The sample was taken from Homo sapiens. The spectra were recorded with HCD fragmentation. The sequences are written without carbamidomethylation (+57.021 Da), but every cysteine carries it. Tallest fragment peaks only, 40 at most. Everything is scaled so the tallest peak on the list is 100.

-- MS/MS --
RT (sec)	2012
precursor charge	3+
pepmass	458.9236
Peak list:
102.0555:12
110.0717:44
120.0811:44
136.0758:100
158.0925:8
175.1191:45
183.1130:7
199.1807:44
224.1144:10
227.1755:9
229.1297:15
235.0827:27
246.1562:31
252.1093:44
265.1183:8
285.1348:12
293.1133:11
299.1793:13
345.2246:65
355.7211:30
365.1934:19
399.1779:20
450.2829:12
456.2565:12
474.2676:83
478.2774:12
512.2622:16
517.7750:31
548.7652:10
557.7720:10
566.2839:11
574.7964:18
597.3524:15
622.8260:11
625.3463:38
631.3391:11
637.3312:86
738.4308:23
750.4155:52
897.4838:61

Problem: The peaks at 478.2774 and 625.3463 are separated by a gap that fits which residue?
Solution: A residue mass of 147.0684, that of phenylalanine (F), matches the observed gap of 147.0689.

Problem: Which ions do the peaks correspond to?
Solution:
ion	m/z
imm. Y	136.0758
y5	637.3312
y4	474.2676
y3	345.2246
y7	897.4838
y6	750.4155
y1	175.1191
imm. H	110.0717
a2	199.1807
internal NH	252.1093
imm. F	120.0811
b5	625.3463
y2	246.1562
y8(2+)	517.7750
b6	738.4308
internal NHF	399.1779
internal LNH	365.1934
y9(2+)	574.7964
internal LNHF	512.2622
a5	597.3524
y2-NH3	229.1297
b4	478.2774
a4	450.2829
y4-H2O	456.2565
internal HF	285.1348
imm. E	102.0555
y10(2+)	631.3391
internal YE	293.1133
y9-NH3(2+)	566.2839
y10-NH3(2+)	622.8260
internal NH-CO	224.1144
b2	227.1755
internal YE-CO	265.1183
y1-NH3	158.0925

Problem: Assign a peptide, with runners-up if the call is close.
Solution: LLNHFLYEVAR
Match confidence: 99%
Other candidates: none

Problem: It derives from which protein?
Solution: Afamin (AFM, P43652), residues 158 to 168.

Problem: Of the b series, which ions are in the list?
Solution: b2, b4, b5 and b6.

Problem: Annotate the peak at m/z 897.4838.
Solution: m/z 897.4838 is identified as y7, representing the last 7 residues (FLYEVAR), charge 1+.